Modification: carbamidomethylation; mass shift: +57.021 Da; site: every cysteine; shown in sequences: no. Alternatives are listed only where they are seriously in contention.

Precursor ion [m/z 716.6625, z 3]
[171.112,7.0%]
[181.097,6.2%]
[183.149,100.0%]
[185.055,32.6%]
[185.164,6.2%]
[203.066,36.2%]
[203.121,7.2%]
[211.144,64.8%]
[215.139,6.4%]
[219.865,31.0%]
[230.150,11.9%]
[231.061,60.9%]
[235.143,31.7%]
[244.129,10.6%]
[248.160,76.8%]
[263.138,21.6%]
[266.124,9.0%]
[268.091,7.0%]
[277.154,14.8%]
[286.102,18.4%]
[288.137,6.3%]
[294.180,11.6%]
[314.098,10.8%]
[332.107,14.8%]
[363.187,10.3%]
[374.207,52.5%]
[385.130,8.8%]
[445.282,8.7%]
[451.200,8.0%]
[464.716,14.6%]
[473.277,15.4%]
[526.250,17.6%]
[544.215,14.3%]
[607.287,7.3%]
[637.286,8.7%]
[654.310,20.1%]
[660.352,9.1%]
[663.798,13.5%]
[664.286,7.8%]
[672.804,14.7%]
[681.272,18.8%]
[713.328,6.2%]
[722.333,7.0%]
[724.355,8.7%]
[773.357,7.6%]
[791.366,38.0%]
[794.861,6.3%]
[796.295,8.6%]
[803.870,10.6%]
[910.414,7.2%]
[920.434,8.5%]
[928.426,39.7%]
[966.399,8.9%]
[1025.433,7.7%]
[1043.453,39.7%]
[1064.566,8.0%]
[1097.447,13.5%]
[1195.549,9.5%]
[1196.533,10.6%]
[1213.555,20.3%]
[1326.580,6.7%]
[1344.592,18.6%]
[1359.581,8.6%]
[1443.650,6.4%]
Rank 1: DDTPIYVMGIN(deam)HHQYDTK
Posterior probability: 0.99
Modifications: deamidation on N11
Theoretical neutral mass: 2146.9630 Da
Precursor mass error: +1.3 ppm
Matched intensity: 79%
Bond coverage: 13 of 17
Order not shown by the fragments: P4-I5, G9-I10, T17-K18
Matched peaks:
- int GI, 171.112
- int PI-CO, 183.149
- a2, 203.066
- int PI, 211.144
- y2-H2O, 230.150
- b2, 231.061
- int YV-CO, 235.143
- y2, 248.160
- int YV, 263.138
- int HQ, 266.124
- int IY, 277.154
- int VMG, 288.137
- b3-H2O, 314.098
- b3, 332.107
- y3, 363.187
- int PIY, 374.207
- int YVMG, 451.200
- y7^2+, 464.716
- int PIYV, 473.277
- y4, 526.250
- int HQYD, 544.215
- y10^2+, 607.287
- y5-NH3, 637.286
- y5, 654.310
- y11-H2O^2+, 663.798
- y11-NH3^2+, 664.286
- y11^2+, 672.804
- y12-H2O^2+, 713.328
- y12^2+, 722.333
- y6-H2O, 773.357
- y6, 791.366
- y13-H2O^2+, 794.861
- y13^2+, 803.870
- y7-H2O, 910.414
- y7, 928.426
- y8-H2O, 1025.433
- y8, 1043.453
- y10-H2O, 1195.549
- y10-NH3, 1196.533
- y10, 1213.555
- y11-H2O, 1326.580
- y11, 1344.592
- y12, 1443.650

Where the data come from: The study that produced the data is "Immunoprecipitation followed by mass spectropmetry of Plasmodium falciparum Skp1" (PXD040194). Sampled organism(s): Plasmodium falciparum 3D7. The protease here was trypsin. Spectra from Q Exactive HF, fragmentation method HCD.